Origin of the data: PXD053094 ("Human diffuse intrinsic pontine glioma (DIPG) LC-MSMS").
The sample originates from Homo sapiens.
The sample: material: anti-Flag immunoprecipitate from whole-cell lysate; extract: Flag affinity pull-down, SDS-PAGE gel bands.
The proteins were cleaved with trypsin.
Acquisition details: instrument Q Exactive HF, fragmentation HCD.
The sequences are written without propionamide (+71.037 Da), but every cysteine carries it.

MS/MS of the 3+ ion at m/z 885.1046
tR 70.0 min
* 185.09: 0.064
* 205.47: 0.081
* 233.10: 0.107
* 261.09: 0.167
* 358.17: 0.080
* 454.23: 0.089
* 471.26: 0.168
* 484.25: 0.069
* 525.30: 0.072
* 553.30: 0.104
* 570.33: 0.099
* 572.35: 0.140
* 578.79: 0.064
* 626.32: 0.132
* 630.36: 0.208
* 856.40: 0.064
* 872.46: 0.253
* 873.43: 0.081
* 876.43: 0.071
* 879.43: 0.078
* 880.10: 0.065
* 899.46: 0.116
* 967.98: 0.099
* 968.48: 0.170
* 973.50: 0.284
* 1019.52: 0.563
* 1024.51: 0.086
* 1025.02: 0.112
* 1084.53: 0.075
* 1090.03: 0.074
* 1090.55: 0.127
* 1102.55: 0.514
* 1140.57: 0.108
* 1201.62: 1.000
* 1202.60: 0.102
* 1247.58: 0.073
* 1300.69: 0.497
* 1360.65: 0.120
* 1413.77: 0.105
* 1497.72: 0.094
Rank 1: EMITMLHYDLLHHPYEPSGNKK
Assignment confidence: 0.99
PTMs: none; Molecular formula: C119H181N31O34S2; Calculated mass: 2652.2829 Da; Backbone bonds with an ion: 11 of 21; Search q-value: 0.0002; Neutral mass: 2652.292 Da
What each peak is: 630.36 = y_6, 1019.52 = y_9 +PYE, 578.79 = y_10^2 +H, 899.46 = y_15^2, 967.98 = y_16^2 +H, 1024.51 = y_17^2 +L, 1090.03 = y_18^2 +M, 1140.57 = y_19^2 +T, 261.09 = b_2 +EM, 856.40 = b_7, 1247.58 = b_10 +YDL, 1360.65 = b_11 +L, 1497.72 = b_12 +H, 233.10 = a_2, 879.43 = prec-NH3^3, 968.48 = y_16^2 13C